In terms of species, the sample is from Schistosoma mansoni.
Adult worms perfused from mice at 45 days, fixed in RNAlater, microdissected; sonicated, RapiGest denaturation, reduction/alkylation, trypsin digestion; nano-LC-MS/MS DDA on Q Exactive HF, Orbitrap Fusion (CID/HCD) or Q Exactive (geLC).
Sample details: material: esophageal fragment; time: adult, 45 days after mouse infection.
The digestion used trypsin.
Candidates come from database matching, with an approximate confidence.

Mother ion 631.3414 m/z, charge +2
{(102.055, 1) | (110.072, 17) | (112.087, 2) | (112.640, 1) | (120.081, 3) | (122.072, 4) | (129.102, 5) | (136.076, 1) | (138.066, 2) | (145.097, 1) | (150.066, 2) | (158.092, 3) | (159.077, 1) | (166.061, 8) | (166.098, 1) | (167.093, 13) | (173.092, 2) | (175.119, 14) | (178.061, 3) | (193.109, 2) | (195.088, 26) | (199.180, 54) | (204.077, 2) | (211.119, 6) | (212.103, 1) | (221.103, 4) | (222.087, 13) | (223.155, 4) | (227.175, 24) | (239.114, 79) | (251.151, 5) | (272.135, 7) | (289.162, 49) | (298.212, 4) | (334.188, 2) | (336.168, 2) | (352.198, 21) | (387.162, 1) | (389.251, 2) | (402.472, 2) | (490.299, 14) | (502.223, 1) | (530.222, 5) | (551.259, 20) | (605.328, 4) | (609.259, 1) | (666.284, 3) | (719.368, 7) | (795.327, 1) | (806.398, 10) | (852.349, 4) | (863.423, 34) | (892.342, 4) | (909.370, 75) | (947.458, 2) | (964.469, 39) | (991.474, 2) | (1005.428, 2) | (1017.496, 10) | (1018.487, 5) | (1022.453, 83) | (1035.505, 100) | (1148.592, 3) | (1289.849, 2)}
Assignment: IIATGSNDTTIR
Conf.: very strong
Modified residues: none
Theoretical neutral mass: 1260.6674 Da
Explained intensity: 40%
Cleavages seen: 10 of 11
Source protein: WD repeat-containing protein 47 (A0A3Q0KSQ9)
Position in protein: 838-849
Species: Schistosoma mansoni
Order taken from the database: T10-I11
Interpreted peaks:
112.087  Imm-R-NH3
158.092  y1-NH3
175.119  y1
199.180  a2
227.175  b2
298.212  b3
389.251  y3
490.299  y4
605.328  y5
719.368  y6
806.398  y7
863.423  y8
964.469  y9
1017.496  y10-H2O
1018.487  y10-NH3
1035.505  y10
1148.592  y11